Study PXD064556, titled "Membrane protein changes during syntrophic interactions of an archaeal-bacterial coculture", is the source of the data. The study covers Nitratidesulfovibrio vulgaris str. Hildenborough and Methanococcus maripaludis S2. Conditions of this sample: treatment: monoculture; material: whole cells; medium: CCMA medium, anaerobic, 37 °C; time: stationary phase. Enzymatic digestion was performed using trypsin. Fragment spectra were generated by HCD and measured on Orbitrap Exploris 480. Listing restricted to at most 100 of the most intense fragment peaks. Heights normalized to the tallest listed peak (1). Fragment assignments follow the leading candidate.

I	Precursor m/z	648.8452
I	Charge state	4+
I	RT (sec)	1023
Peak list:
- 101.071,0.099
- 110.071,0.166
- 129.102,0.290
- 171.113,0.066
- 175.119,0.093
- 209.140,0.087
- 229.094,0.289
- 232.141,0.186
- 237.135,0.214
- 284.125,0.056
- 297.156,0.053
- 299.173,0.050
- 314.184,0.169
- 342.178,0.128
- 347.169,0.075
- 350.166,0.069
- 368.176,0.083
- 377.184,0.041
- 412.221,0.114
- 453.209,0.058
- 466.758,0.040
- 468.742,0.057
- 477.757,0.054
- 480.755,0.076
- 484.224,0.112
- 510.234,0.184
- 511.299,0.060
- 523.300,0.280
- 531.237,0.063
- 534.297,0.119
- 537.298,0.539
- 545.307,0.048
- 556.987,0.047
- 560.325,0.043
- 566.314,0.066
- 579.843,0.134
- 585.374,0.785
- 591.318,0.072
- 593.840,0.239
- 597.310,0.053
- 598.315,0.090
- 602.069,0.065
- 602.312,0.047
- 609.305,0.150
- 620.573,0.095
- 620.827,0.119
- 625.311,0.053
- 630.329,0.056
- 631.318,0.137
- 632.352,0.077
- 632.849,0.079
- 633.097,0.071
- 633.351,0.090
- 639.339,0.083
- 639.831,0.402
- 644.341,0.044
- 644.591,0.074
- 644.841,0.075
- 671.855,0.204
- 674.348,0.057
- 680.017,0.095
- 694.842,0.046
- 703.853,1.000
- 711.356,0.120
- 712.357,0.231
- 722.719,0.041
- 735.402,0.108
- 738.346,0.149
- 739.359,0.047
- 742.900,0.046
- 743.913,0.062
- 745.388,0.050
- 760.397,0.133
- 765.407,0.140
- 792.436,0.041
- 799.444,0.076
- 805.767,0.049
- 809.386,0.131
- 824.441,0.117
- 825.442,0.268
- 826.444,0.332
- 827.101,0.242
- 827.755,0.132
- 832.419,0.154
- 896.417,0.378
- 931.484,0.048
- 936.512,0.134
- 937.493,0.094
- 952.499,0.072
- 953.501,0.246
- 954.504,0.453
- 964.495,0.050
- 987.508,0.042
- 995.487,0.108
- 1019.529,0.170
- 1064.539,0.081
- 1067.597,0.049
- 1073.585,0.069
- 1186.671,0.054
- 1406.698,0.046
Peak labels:
175.119 → y(1)
510.234 → y(4)
609.305 → y(5)
738.346 → y(6)
809.386 → y(7)
896.417 → y(8)
995.487 → y(9)
1406.698 → y(13)
703.853 → y(13)^2
760.397 → y(14)^2
1019.529 → y(20)^2
680.017 → y(20)^3
722.719 → y(21)^3
765.407 → y(23)^3
827.101 → y(25)^3
620.573 → y(25)^4
171.113 → b(2)
299.173 → b(3)
1073.585 → b(12)
537.298 → b(12)^2
1186.671 → b(13)
593.840 → b(13)^2
735.402 → b(16)^2
799.444 → b(17)^2
545.307 → y(5)-CH4SO
674.348 → y(6)-CH4SO
745.388 → y(7)-CH4SO
832.419 → y(8)-CH4SO
931.484 → y(9)-CH4SO
671.855 → y(13)-CH4SO^2
694.842 → y(13)-H2O^2
632.849 → parent-CH4SO^4
644.341 → parent-H2O^4
644.591 → parent-NH3^4
284.125 → int PGE
412.221 → int PGEK
101.071 → immonium Q
110.071 → immonium H
620.827 → y(25)^4 M+1
633.097 → parent-CH4SO^4 M+1
633.351 → parent-CH4SO^4 M+2
644.841 → parent-NH3^4 M+1
Possible peptides:
1. IGQGAKPGIGGHLPGEKVSAEVSM[Oxidation]TR | 99%
Mods: oxidation on M24 | Formula: C110H186N34O36S | Calculated mass: 2591.3490 Da | Mass error: +1.0 ppm | Intensity explained: 44% | Protein match: Archaeal glutamate synthase [NADPH] (gltB, Q6M137) | Position in protein: 251-276 | Order taken from the database: G4-A5, P7-H12, P14-E16, S23-T25
Likely co-fragmented peptide: GGNIQLNLHDGR/2 at m/z 647.34, with b(3) 229.094, y(2) 232.141, b(4) 342.178, y(3) 347.169, y(4) 484.224, y(5) 597.310, y(6) 711.356, y(7) 824.441, y(8) 952.499